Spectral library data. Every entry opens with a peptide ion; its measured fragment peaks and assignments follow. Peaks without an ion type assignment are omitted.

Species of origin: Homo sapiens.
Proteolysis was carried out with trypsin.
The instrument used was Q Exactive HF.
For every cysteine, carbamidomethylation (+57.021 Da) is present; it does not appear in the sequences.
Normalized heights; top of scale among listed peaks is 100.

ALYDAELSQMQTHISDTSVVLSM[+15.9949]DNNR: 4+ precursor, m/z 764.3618
m=110.072 i=8 "Imm-H"
m=136.076 i=77 "Imm-Y"
m=157.134 i=74 "a2"
m=159.078 i=8 "int. DA-CO"
m=173.129 i=8 "int. LS-CO"
m=175.120 i=15 "y1"
m=185.129 i=39 "b2"
m=185.164 i=14 "int. VL-CO"
m=187.072 i=9 "int. DA"
m=201.088 i=10 "int. AE"
m=201.124 i=11 "int. LS"
m=213.161 i=7 "int. VL"
m=216.099 i=6 "int. SQ"
m=279.099 i=18 "int. YD"
m=289.164 i=5 "y2"
m=316.115 i=13 "int. DAE"
m=333.139 i=7 "y5^2"
m=344.655 i=6 "y6-CH4SO^2"
m=350.138 i=11 "int. YDA"
m=376.655 i=12 "y6^2"
m=392.183 i=7 "int. LYD"
m=403.207 i=22 "y3"
m=429.197 i=5 "int. DAEL"
m=433.197 i=11 "y7^2"
m=463.222 i=12 "b4"
m=479.177 i=9 "int. YDAE"
m=518.234 i=27 "y4"
m=534.257 i=8 "b5"
m=601.270 i=16 "y5-CH4SO"
m=663.301 i=16 "b6"
m=665.271 i=28 "y5"
m=688.304 i=62 "y6-CH4SO"
m=752.302 i=100 "y6"
m=776.386 i=9 "b7"
m=801.389 i=44 "b14^2"
m=847.374 i=6 "y7-H2O"
m=863.416 i=5 "b8"
m=865.387 i=64 "y7"
m=900.459 i=20 "y8-CH4SO"
m=964.456 i=25 "y8"
Confidence: 99%